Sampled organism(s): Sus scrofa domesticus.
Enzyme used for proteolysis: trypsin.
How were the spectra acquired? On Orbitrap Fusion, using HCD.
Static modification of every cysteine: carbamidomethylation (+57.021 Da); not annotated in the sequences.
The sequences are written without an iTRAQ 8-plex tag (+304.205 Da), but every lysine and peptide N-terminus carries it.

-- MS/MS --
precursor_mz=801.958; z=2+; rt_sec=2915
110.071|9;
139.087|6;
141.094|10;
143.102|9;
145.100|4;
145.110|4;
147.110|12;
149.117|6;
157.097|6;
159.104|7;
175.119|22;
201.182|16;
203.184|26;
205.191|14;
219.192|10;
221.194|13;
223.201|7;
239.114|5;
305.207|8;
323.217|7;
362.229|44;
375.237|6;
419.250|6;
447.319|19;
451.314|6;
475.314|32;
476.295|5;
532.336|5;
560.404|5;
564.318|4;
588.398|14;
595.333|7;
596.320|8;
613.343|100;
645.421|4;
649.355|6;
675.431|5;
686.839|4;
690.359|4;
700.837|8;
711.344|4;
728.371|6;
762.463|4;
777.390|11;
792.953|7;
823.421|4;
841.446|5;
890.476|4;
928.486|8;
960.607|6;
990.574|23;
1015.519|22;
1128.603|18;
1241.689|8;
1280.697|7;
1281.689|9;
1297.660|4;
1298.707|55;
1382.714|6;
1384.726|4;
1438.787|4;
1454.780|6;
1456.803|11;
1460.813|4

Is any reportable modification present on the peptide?
Modifications to report: none.

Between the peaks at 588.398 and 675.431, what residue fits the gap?
For a gap of 87.033, the match is serine (S), with residue mass 87.032.

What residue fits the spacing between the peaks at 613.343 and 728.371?
A difference of 115.028 is observed; it matches aspartate (D), residue mass 115.027.

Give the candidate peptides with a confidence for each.
GLLSSLDHTSIR (high, 99%)

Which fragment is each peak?
* 110.071 = imm. H
* 175.119 = y1
* 239.114 = int HT
* 362.229 = b1
* 375.237 = y3
* 447.319 = a2
* 475.314 = b2
* 560.404 = a3
* 564.318 = b8++
* 588.398 = b3
* 595.333 = y5-H2O
* 596.320 = y5-NH3
* 613.343 = y5
* 649.355 = b10-H2O++
* 675.431 = b4
* 711.344 = y6-NH3
* 728.371 = y6
* 762.463 = b5
* 792.953 = parent-H2O++
* 841.446 = y7
* 928.486 = y8
* 990.574 = b7
* 1015.519 = y9
* 1128.603 = y10
* 1241.689 = y11

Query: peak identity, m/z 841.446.
The signal at m/z 841.446 corresponds to y7, namely the last 7 residues (LDHTSIR), charge 1+.

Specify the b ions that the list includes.
b1, b2, b3, b4, b5, b7 and b8.

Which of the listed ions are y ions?
y1, y3, y5, y6, y7, y8, y9, y10 and y11.